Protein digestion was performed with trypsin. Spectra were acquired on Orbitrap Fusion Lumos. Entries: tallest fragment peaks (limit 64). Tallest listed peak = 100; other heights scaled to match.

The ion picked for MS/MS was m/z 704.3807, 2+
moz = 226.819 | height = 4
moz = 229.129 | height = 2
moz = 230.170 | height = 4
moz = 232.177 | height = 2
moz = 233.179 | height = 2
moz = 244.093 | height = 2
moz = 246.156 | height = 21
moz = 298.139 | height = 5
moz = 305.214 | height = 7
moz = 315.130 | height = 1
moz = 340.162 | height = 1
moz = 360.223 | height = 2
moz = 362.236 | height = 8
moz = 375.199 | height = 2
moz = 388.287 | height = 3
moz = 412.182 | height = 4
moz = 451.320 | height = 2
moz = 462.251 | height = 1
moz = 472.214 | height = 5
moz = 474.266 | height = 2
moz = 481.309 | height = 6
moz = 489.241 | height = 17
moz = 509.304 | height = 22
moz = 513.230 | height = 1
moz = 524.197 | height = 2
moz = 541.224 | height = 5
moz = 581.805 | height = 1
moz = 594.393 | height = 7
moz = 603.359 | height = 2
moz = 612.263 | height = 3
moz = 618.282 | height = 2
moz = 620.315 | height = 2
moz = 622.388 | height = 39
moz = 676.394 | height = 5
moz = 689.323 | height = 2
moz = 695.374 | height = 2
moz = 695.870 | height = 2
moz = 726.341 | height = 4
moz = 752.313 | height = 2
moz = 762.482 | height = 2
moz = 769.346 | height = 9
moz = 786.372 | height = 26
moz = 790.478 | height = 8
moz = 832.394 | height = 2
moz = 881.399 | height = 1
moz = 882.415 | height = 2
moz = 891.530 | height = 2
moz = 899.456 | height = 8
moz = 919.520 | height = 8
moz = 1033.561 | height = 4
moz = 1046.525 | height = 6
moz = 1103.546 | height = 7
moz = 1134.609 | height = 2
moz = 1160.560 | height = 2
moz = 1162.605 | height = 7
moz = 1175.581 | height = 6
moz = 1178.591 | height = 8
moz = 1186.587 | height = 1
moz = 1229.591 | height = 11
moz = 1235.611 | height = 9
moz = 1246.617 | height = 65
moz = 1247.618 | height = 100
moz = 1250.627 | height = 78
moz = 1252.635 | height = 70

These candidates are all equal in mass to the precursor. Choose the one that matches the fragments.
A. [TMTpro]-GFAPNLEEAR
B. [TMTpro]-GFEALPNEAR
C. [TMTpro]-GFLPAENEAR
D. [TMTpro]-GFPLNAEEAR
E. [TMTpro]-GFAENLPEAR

C.

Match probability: 0.99
Fragment assignments: 229.129 [y2-NH3] | 246.156 [y2] | 298.139 [internal-PAE] | 305.214 [whole tag] | 315.130 [internal-AEN] | 362.236 [b1] | 375.199 [y3] | 412.182 [internal-PAEN] | 472.214 [y4-NH3] | 481.309 [a2] | 489.241 [y4] | 509.304 [b2] | 541.224 [internal-PAENE] | 594.393 [a3] | 612.263 [internal-PAENEA] | 618.282 [y5] | 622.388 [b3] | 689.323 [y6] | 695.374 [p-H2O++] | 695.870 [p-NH3++] | 762.482 [a5] | 769.346 [y7-NH3] | 786.372 [y7] | 790.478 [b5] | 891.530 [a6] | 899.456 [y8] | 919.520 [b6] | 1033.561 [b7] | 1046.525 [y9] | 1134.609 [a8] | 1162.605 [b8]